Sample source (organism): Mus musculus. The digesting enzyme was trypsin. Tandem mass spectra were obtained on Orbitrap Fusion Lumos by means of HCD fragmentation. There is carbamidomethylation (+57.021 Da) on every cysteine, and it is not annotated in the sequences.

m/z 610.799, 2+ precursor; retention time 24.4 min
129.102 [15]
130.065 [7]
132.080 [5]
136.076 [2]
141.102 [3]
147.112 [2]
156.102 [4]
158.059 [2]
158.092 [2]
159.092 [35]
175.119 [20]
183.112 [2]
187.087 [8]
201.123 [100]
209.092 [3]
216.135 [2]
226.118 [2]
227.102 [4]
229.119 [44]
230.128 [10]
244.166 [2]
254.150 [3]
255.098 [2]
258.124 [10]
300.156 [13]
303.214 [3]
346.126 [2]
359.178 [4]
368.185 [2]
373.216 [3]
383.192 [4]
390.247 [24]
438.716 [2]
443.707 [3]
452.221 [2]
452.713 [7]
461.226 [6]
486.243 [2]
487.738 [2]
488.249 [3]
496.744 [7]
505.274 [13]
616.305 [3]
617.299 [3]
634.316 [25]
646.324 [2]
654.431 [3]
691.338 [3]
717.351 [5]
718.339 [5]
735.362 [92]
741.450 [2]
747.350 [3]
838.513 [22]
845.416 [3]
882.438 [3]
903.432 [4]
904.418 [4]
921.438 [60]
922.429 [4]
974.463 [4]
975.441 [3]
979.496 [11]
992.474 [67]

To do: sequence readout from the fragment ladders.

The precursor is at m/z 610.799, its charge is 2+, and its neutral mass is 1219.583 Da.

From the C-terminus, the y series, with water plus one proton (19.018) as its origin:
y1 175.119: +156.101 = R
y2 303.214: +128.095 = K
y3 390.247: +87.033 = S
y4 505.274: +115.027 = D
y5 634.316: +129.042 = E
y6 735.362: +101.046 = T
y7 921.438: +186.076 = W
y8 992.474: +71.036 = A
Beyond the last y ion, up to the whole peptide (MH+): 228.12 = perhaps D + L/I, or E + V (order unknown)

b ladder, read from the N-terminal end, beginning with a proton (1.007):
b2 229.119: +228.112 = perhaps D + L/I, or E + V, or M + P (order unknown)
b3 300.156: +71.037 = A

These steps get as far as (228.112 Da)AWTEDSKR, leaving the gaps open.

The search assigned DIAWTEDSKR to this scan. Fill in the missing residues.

Gap 228.112 -> DI (228.111)
Its calculated mass is 1219.583 Da, and the precursor gives 1219.583.

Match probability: 99%
Peaks accounted for: 175.119 = y1, 303.214 = y2, 390.247 = y3, 505.274 = y4, 634.316 = y5, 735.362 = y6, 368.185 = y6++, 921.438 = y7, 461.226 = y7++, 992.474 = y8, 496.744 = y8++, 229.119 = b2, 300.156 = b3, 158.092 = y1-NH3, 373.216 = y3-NH3, 488.249 = y4-NH3, 616.305 = y5-H2O, 717.351 = y6-H2O, 718.339 = y6-NH3, 359.178 = y6-H2O++, 903.432 = y7-H2O, 904.418 = y7-NH3, 452.221 = y7-H2O++, 452.713 = y7-NH3++, 974.463 = y8-H2O, 487.738 = y8-H2O++, 201.123 = a2, 216.135 = internal SK, 230.128 = internal AW-CO, 258.124 = internal AW, 346.126 = internal TED, 159.092 = imm W